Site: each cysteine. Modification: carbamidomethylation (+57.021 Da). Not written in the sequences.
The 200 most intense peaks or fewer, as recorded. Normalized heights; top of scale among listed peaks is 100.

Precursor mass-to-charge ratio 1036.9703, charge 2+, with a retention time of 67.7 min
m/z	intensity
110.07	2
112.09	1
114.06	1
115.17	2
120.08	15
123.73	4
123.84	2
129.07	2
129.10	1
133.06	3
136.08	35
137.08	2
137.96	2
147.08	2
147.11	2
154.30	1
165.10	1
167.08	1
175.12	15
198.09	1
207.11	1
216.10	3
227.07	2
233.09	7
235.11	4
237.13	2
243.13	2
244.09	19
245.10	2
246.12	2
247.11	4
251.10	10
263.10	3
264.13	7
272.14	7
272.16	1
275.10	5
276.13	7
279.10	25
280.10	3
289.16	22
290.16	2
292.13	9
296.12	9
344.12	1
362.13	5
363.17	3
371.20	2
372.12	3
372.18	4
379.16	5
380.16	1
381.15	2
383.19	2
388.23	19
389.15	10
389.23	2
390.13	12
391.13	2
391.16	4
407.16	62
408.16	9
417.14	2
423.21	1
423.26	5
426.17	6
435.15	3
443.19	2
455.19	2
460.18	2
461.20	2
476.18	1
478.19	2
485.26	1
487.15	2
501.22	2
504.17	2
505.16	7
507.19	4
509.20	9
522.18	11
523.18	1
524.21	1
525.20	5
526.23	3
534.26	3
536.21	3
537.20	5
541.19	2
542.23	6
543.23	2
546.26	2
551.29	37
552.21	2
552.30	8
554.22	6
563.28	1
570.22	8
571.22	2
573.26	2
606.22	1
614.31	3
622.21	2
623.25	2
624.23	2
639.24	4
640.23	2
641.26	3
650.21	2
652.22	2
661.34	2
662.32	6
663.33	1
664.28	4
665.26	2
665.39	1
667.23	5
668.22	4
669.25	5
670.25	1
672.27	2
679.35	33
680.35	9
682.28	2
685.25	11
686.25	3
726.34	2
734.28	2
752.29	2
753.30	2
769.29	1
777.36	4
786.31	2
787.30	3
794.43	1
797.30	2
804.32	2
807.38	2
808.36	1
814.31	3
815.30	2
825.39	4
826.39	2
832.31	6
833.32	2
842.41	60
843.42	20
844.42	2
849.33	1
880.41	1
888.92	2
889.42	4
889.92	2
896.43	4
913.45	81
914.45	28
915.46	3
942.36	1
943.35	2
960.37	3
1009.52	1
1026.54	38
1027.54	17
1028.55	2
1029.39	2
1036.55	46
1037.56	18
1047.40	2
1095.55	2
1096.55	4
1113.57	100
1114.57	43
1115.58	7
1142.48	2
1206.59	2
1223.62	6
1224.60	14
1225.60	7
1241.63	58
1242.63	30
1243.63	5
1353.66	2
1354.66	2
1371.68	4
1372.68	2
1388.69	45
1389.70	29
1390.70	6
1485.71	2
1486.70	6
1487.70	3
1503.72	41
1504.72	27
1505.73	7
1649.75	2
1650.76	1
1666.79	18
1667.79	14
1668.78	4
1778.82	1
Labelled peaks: 175.12 [y1]; 289.16 [y2]; 388.23 [y3]; 551.29 [y4]; 679.35 [y5]; 842.41 [y6]; 913.45 [y7]; 1026.54 [y8]; 1113.57 [y9]; 1241.63 [y10]; 1388.69 [y11]; 1503.72 [y12]; 1666.79 [y13]; 279.10 [b2]; 407.16 [b3]; 570.22 [b4]; 685.25 [b5]; 832.31 [b6]; 960.37 [b7]; 1047.40 [b8]; 272.14 [y2-NH3]; 371.20 [y3-NH3]; 534.26 [y4-NH3]; 662.32 [y5-NH3]; 825.39 [y6-NH3]; 896.43 [y7-NH3]; 1009.52 [y8-NH3]; 1095.55 [y9-H2O]; 1096.55 [y9-NH3]; 1223.62 [y10-H2O]; 1224.60 [y10-NH3]; 1371.68 [y11-NH3]; 1485.71 [y12-H2O]; 1486.70 [y12-NH3]; 1649.75 [y13-NH3]; 888.92 [y14-H2O 2+]; 389.15 [b3-H2O]; 390.13 [b3-NH3]; 552.21 [b4-H2O]; 667.23 [b5-H2O]; 668.22 [b5-NH3]; 814.31 [b6-H2O]; 942.36 [b7-H2O]; 943.35 [b7-NH3]; 1029.39 [b8-H2O]; 1142.48 [b9-H2O]; 251.10 [a2]; 379.16 [a3]; 542.23 [a4]; 804.32 [a6]; 198.09 [internal QS-H2O]; 207.11 [internal AY-CO]; 216.10 [internal QS]; 235.11 [internal AY]; 244.09 [internal DQ]; 263.10 [internal DF]; 264.13 [internal QY-CO]; 272.16 [internal SLA]; 276.13 [internal FQ]; 292.13 [internal QY]; 363.17 [internal FQS]; 391.16 [internal DFQ]; 426.17 [internal YDF]; 455.19 [internal YQY]; 478.19 [internal DFQS]; 522.18 [internal DQYD]; 526.23 [internal AYQY]; 554.22 [internal QYDF]; 112.09 [imm. R-NH3]; 120.08 [imm. F]; 136.08 [imm. Y]; 137.08 [imm. Y M+1]; 245.10 [internal DQ M+1]; 280.10 [b2 M+1]; 290.16 [y2 M+1]; 380.16 [a3 M+1]; 389.23 [y3 M+1]; 391.13 [b3-NH3 M+1]; 408.16 [b3 M+1]; 523.18 [internal DQYD M+1]; 543.23 [a4 M+1]; 552.30 [y4 M+1]; 571.22 [b4 M+1]; 663.33 [y5-NH3 M+1]; 680.35 [y5 M+1]; 686.25 [b5 M+1]; 826.39 [y6-NH3 M+1]; 833.32 [b6 M+1]; 843.42 [y6 M+1]; 844.42 [y6 M+2]; 889.42 [y14-H2O 2+ M+1]; 889.92 [y14-H2O 2+ M+2]; 914.45 [y7 M+1]; 915.46 [y7 M+2]; 1027.54 [y8 M+1]; 1028.55 [y8 M+2]; 1114.57 [y9 M+1]; 1115.58 [y9 M+2]; 1225.60 [y10-NH3 M+1]; 1242.63 [y10 M+1]; 1243.63 [y10 M+2]; 1372.68 [y11-NH3 M+1]; 1389.70 [y11 M+1]; 1390.70 [y11 M+2]; 1487.70 [y12-NH3 M+1]; 1504.72 [y12 M+1]; 1505.73 [y12 M+2]; 1650.76 [y13-NH3 M+1]; 1667.79 [y13 M+1]; 1668.78 [y13 M+2]
Putative peptide: YDQYDFQSLAYQYVNR 99%
PTMs: none; Molecular formula: C95H129N23O30; Theoretical neutral mass: 2071.9276 Da; Precursor mass error: -0.7 ppm; Share of listed intensity explained: 82%; Backbone bonds with an ion: 14 of 15; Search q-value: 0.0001; From protein: Cupin domain-containing protein (GQ588_08050, A0A857DKB2); Precursor neutral mass: 2071.926 Da; Order not shown by the fragments: Y1-D2

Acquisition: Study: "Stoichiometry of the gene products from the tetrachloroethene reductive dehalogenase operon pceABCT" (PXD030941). Biological source: Dehalobacter restrictus. The digest was prepared with trypsin. Spectra were acquired by HCD fragmentation; the instrument was Orbitrap Exploris 480.